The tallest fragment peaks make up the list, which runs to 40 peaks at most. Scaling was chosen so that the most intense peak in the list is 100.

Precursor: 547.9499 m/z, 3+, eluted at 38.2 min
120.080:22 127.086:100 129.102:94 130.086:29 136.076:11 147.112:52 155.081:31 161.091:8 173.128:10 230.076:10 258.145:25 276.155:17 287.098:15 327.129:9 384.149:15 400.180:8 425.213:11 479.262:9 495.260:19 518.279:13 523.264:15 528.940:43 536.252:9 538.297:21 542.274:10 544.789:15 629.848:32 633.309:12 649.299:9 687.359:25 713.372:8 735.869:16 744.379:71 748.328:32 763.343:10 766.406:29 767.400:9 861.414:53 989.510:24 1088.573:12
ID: GPNDGLVKLDDELEK
Assignment confidence: 0.99
Lower-ranked matches: n/a
Molecular formula: C70H116N18O27
Monoisotopic mass: 1640.8257 Da
Precursor error: +1.3 ppm
Explained intensity: 82%
Cleavages seen: 12 of 14
Precursor neutral mass: 1640.828 Da
Residues the ladder does not order: G5-L6, E12-L13
Peak identities:
ion	m/z
y(1)	147.112
y(2)	276.155
y(4)	518.279
y(5)	633.309
y(6)	748.328
y(7)	861.414
y(8)	989.510
y(8)++	495.260
y(9)	1088.573
y(9)++	544.789
y(11)++	629.848
y(12)++	687.359
y(13)++	744.379
y(14)+++	528.940
b(2)	155.081
b(4)	384.149
y(1)-H2O	129.102
y(1)-NH3	130.086
y(2)-H2O	258.145
y(13)-NH3++	735.869
b(6)-H2O	536.252
a(2)	127.086
prec-NH3+++	542.274
internal ND	230.076
internal NDG	287.098
internal PND	327.129
internal NDGL	400.180

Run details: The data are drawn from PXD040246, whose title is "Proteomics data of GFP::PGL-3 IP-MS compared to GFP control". Sample source (organism): Caenorhabditis elegans. Experimental condition: material: embryos; treatment: heat stress (26 °C); extract: GFP-Trap immunoprecipitation. Protease used: trypsin. Instrument: Orbitrap Exploris 480, HCD.